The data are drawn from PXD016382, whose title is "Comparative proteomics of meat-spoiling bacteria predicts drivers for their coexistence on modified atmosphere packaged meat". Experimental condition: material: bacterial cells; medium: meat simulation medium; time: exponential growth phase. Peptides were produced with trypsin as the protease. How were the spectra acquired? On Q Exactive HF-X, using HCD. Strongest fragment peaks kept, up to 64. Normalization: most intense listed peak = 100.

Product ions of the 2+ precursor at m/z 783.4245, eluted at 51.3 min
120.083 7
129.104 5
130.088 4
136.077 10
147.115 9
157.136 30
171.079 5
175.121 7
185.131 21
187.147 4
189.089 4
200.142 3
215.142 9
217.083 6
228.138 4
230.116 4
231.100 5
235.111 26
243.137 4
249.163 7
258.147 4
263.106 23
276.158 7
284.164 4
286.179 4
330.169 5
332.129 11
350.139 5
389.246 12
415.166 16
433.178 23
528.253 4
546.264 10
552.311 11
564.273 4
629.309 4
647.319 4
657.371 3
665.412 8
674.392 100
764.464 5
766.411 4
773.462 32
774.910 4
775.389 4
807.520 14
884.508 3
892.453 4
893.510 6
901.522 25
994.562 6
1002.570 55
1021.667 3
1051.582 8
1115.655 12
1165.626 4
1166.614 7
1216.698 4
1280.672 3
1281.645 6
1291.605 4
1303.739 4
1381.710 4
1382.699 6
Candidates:
  DFSTLTQVPSTTIR [firm, 99%]
Modified residues: none
Calculated monoisotopic mass: 1564.8097 Da
Precursor error: +15.8 ppm
Explained intensity: 60%
Bonds covered: 8 of 13
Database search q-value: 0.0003
Neutral mass: 1564.834 Da
Assigned peaks:
674.392: y6+
1002.570: y9+
773.462: y7+
235.111: a2+
901.522: y8+
263.106: b2+
433.178: b4-H2O+
1115.655: y10+
332.129: b3-H2O+
546.264: b5-H2O+
215.142: int TL
175.121: y1+
120.083: imm. F
350.139: b3+
171.079: int ST-H2O
1216.698: y11+
564.273: b5+
284.164: int VPS
228.138: int QV
187.147: int TL-CO
230.116: int TQ
189.089: int ST
892.453: b8+
774.910: parent-NH3++
1303.739: y12+
657.371: y6-NH3+
200.142: int QV-CO